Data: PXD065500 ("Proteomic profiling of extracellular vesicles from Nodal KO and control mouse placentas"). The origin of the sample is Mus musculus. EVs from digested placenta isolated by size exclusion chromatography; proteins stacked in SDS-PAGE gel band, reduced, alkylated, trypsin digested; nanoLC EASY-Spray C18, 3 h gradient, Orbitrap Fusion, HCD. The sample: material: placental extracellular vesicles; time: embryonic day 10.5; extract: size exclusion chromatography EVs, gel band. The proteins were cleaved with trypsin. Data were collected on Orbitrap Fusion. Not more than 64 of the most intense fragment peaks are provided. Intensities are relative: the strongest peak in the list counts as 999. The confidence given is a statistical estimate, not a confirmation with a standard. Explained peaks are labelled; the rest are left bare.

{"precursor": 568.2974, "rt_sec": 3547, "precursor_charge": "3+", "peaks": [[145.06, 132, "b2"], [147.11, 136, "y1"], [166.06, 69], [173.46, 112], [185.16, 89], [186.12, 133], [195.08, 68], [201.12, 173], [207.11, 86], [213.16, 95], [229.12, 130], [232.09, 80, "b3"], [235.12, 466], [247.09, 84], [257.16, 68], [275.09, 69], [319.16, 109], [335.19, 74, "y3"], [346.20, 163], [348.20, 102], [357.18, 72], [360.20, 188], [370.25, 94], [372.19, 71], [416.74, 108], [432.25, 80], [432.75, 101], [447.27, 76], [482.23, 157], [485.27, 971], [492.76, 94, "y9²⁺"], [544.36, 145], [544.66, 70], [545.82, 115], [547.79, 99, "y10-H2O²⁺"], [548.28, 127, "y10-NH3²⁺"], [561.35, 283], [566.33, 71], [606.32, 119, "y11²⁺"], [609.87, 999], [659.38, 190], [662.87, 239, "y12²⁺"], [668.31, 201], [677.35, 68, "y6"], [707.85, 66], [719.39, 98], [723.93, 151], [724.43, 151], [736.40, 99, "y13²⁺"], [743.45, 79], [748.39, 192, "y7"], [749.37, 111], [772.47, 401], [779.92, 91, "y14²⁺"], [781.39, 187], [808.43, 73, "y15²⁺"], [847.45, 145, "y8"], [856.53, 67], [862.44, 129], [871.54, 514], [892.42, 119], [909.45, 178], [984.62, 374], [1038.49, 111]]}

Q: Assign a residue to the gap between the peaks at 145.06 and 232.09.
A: The residue matching the gap of 87.03 is serine (S), residue mass 87.03.

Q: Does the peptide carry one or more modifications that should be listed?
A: No.

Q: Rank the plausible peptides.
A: {"SGSFLVQHVANLDTSK": "high"}

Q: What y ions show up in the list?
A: y1, y3, y6, y7, y8, y9, y11, y12, y13, y14 and y15.

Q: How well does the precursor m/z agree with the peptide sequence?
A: Calculation gives m/z 568.2968, hence an error of +1.0 ppm.

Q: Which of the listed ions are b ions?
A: b2 and b3.